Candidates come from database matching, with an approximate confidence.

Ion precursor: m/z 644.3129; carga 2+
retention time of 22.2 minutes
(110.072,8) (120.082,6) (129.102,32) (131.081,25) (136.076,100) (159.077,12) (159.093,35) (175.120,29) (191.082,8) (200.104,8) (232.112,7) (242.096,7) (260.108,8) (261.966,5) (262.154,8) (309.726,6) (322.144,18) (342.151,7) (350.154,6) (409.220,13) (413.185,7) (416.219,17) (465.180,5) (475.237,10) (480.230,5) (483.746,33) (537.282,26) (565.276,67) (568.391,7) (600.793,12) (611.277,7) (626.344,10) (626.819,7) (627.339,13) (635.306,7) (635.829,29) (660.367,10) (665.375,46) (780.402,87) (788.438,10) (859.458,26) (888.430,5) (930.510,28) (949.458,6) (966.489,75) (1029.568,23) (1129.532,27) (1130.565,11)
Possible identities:
1) SAYWDKQFSR [0.99]
Calculated monoisotopic mass: 1286.6044 Da | Precursor error: +5.3 ppm | Matched intensity: 68% | Protein match: 4Fe-4S dicluster domain-containing protein (SAMN02745219_00917, A0A1M6DHE3) | Position in protein: 203-212 | Precursor neutral mass: 1286.611 Da | Stretches of unproven order: none
Identified fragments: 175.120 y1 | 262.154 y2 | 409.220 y3 | 537.282 y4 | 665.375 y5 | 780.402 y6 | 966.489 y7 | 483.746 y7++ | 1129.532 y8 | 565.276 y8++ | 600.793 y9++ | 159.077 b2 | 322.144 b3 | 949.458 y7-NH3 | 475.237 y7-NH3++ | 131.081 a2 | 635.306 parent-H2O++ | 350.154 internal YW | 465.180 internal YWD | 120.082 imm(F) | 136.076 imm(Y) | 159.093 imm(W)

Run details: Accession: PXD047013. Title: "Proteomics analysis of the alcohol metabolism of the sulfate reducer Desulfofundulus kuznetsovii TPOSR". The sample was obtained from Desulfofundulus sp. TPOSR. Recorded for this sample: strain: TPOSR (DSM 110707); genome: GCF_011393055.1; material: cells; treatment: lactate (20 mM) as electron donor; time: mid-exponential phase. Digestion: trypsin. The instrument in this experiment was Orbitrap Exploris 480; ions were fragmented by HCD.